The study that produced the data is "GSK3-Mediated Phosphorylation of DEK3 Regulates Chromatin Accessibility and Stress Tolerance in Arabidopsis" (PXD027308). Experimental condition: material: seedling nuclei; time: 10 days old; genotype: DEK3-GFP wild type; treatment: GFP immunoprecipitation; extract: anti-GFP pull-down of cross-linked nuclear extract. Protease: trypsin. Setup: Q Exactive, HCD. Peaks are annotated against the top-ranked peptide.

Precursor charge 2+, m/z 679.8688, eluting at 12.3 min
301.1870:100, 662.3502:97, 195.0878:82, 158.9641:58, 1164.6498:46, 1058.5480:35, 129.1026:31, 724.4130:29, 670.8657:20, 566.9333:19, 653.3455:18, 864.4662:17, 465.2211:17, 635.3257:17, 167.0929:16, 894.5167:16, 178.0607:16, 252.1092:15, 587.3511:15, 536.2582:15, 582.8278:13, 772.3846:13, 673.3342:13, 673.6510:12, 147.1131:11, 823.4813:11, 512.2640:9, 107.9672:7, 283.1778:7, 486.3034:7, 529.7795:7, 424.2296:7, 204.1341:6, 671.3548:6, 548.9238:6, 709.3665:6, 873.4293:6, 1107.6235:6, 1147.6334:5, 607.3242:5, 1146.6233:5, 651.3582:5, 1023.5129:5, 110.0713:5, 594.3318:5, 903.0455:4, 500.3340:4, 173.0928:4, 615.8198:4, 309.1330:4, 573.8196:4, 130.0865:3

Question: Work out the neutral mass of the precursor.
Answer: From (m/z − 1.00728) × 2 we get 1357.723 Da.

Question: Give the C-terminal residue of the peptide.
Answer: K, that is, lysine.

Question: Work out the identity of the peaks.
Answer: 301.1870: y3, 195.0878: b2, 1164.6498: y13, 1058.5480: b12, 129.1026: y1-H2O, 724.4130: y7, 670.8657: parent-H2O++, 465.2211: b6, 635.3257: b8, 167.0929: a2, 894.5167: y9, 252.1092: b3, 587.3511: y6, 536.2582: b7, 582.8278: y13++, 772.3846: b9, 147.1131: y1, 823.4813: y8, 283.1778: y3-H2O, 486.3034: y5, 529.7795: b12++, 424.2296: internal HTGK, 204.1341: y2, 671.3548: parent-NH3++, 873.4293: b10, 1107.6235: y12, 651.3582: y14++, 110.0713: H immonium, 309.1330: b4, 573.8196: y13-H2O++, 130.0865: y1-NH3

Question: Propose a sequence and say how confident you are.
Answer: GHGGGVAVHTGKPGK
Estimated confidence: 0.99
Could also be: n/a